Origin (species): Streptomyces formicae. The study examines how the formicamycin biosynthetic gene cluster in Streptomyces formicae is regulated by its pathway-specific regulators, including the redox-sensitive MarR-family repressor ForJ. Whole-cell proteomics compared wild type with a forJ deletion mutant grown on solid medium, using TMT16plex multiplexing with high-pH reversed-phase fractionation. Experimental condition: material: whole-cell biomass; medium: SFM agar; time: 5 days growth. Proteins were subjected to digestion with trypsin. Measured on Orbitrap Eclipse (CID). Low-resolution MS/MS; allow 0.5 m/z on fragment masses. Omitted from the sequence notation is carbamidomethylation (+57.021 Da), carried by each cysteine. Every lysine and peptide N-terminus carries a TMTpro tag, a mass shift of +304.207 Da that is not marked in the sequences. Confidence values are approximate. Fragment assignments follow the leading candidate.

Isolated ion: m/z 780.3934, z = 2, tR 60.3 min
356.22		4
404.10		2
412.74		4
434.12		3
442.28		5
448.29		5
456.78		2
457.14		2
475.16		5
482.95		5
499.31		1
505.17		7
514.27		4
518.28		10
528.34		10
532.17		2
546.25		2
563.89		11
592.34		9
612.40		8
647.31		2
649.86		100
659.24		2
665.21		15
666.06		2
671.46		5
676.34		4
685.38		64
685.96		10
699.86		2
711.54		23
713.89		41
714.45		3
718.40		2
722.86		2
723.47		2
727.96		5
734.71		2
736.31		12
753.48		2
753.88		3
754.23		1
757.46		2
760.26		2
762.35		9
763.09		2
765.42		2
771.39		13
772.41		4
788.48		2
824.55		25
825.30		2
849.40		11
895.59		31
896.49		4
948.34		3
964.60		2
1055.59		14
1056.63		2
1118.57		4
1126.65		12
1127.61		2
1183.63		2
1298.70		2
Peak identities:
434.12,y5
505.17,y6
665.21,y7
736.31,y8
849.40,y9
948.34,y10
1118.57,y12
442.28,b1
499.31,b2
612.40,b3
711.54,b4
824.55,b5
895.59,b6
1055.59,b7
528.34,b7 2+
1126.65,b8
563.89,b8 2+
1183.63,b9
592.34,b9 2+
1298.70,b10
649.86,b10 2+
685.38,b11 2+
713.89,b12 2+
647.31,y7-H2O
718.40,y8-H2O
771.39,precursor-H2O 2+
666.06,y7 isotope
896.49,b6 isotope
1056.63,b7 isotope
1127.61,b8 isotope
Best hit: HGLVLACAGDAGD (prob. 99%)
Modifications: only the fixed ones
Precursor mass error: -0.8 ppm
Share of listed intensity explained: 79%
Bond coverage: 12 of 12
From protein: Protein containing aminopeptidase domain (KY5_0152c, A0A291Q0F9)
Protein positions: 236-248
Organism: Streptomyces formicae
Residues whose order the peaks leave open: none